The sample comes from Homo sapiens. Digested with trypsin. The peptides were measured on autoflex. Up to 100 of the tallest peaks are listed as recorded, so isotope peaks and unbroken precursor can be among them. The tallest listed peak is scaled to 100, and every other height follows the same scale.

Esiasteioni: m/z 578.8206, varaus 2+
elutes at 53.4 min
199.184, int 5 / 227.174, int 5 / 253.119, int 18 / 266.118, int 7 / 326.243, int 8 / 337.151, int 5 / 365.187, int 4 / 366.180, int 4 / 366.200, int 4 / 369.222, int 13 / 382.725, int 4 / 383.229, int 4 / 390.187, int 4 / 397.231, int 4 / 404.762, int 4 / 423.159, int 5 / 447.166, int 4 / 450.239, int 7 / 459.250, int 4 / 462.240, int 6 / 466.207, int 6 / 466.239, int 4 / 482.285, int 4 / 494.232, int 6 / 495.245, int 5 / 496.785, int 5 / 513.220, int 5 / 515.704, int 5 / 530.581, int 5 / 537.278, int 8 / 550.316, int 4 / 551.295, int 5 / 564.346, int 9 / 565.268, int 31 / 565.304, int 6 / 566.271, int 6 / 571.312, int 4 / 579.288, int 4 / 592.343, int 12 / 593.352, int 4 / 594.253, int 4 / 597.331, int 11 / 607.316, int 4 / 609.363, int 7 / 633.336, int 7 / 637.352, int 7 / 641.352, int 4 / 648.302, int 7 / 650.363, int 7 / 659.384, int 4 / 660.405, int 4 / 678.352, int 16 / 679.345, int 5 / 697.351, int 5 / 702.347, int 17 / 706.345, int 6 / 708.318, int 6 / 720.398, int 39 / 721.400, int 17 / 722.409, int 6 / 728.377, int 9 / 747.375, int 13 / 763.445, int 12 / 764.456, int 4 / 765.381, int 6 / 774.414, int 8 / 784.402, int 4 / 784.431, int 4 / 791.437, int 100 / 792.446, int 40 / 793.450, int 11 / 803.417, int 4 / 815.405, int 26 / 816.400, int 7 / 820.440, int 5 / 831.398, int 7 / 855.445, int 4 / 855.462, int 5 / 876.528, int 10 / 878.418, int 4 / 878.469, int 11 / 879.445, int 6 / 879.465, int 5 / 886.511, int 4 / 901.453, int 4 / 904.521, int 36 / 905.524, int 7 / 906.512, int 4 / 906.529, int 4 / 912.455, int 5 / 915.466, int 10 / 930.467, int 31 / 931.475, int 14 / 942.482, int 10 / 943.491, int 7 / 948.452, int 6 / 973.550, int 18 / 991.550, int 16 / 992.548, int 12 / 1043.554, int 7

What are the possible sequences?
LLVEHQAISF
Probability correct: 99%

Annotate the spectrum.
199.184 [a(2)]; 227.174 [b(2)]; 253.119 [y(2)]; 326.243 [b(3)]; 366.200 [y(3)]; 494.232 [internal-VEHQ]; 564.346 [a(5)]; 565.304 [y(5)]; 592.343 [b(5)]; 593.352 [b(5) M+1]; 702.347 [y(6)]; 720.398 [b(6)]; 721.400 [b(6) M+1]; 722.409 [b(6) M+2]; 763.445 [a(7)]; 774.414 [b(7)-17]; 791.437 [b(7)]; 792.446 [b(7) M+1]; 793.450 [b(7) M+2]; 831.398 [y(7)]; 876.528 [a(8)]; 886.511 [b(8)-18]; 904.521 [b(8)]; 905.524 [b(8) M+1]; 906.529 [b(8) M+2]; 912.455 [y(8)-18]; 930.467 [y(8)]; 931.475 [y(8) M+1]; 973.550 [b(9)-18]; 991.550 [b(9)]; 992.548 [b(9) M+1]; 1043.554 [y(9)]

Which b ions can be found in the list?
b2, b3, b5, b6, b7, b8 and b9.

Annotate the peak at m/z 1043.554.
Peak at m/z 1043.554, assigned y(9): the last 9 residues (LVEHQAISF), charge 1+.

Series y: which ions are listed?
y2, y3, y5, y6, y7, y8 and y9.